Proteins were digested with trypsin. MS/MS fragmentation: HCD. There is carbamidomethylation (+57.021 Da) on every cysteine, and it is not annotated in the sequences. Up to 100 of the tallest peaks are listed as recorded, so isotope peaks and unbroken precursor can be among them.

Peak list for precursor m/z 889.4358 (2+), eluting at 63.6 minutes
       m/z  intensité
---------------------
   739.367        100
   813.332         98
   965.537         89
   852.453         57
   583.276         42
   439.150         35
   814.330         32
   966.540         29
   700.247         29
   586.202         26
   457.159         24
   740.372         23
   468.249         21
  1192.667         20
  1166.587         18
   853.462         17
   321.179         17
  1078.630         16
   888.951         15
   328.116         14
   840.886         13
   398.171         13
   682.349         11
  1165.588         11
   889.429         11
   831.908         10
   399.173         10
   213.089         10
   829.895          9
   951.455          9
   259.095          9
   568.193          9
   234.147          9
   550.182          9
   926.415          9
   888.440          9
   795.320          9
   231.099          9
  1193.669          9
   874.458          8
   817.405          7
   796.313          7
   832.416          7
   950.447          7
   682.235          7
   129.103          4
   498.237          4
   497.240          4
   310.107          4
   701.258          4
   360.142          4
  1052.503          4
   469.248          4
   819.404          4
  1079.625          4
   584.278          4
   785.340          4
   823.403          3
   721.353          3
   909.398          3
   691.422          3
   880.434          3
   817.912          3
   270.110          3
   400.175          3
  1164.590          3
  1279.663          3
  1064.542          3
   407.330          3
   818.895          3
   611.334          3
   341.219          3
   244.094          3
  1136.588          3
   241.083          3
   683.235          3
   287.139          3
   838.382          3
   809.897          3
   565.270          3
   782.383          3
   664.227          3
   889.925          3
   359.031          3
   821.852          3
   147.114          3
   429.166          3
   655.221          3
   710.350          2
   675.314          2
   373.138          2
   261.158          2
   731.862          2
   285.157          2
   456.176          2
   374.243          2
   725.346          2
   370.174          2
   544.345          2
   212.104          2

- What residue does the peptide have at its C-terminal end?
  Lysine, K.

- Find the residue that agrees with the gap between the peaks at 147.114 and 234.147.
  The separation is 87.033, consistent with serine (S) at residue mass 87.032.

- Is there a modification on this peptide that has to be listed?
  Yes. On the peptide: cyclisation to pyroglutamate on the N-terminus.

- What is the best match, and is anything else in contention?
  [Gln->pyro-Glu]-QDTEENILLGVDFSSK, 0.99

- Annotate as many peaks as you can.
  739.367 = y7, 813.332 = b7, 965.537 = y9, 852.453 = y8, 583.276 = y5, 439.150 = b4-H2O, 814.330 = b7 13C, 966.540 = y9 13C, 700.247 = b6, 586.202 = b5, 457.159 = b4, 740.372 = y7 13C, 468.249 = y4, 1192.667 = y11, 853.462 = y8 13C, 321.179 = y3, 1078.630 = y10, 328.116 = b3, 682.349 = y6, 889.429 = parent++, 213.089 = TE-H2O internal, 259.095 = EE internal, 568.193 = b5-H2O, 234.147 = y2, 926.415 = b8, 795.320 = b7-H2O, 231.099 = TE internal, 1193.669 = y11 13C, 682.235 = b6-H2O, 129.103 = y1-H2O, 310.107 = b3-H2O, 360.142 = TEE internal, 469.248 = y4 13C, 1079.625 = y10 13C, 584.278 = y5 13C, 785.340 = a7, 721.353 = y7-H2O, 909.398 = b8-NH3, 880.434 = parent-H2O++, 341.219 = NIL internal, 244.094 = EN internal, 241.083 = EE-H2O internal, 683.235 = b6-H2O 13C, 565.270 = y5-H2O, 889.925 = parent++ 13C, 147.114 = y1, 429.166 = a4, 373.138 = EEN internal

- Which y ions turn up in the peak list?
  y1, y2, y3, y4, y5, y6, y7, y8, y9, y10 and y11.

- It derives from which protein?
  Protein phosphatase Slingshot homolog 1 (SSH1, Q8WYL5), residues 117 to 132.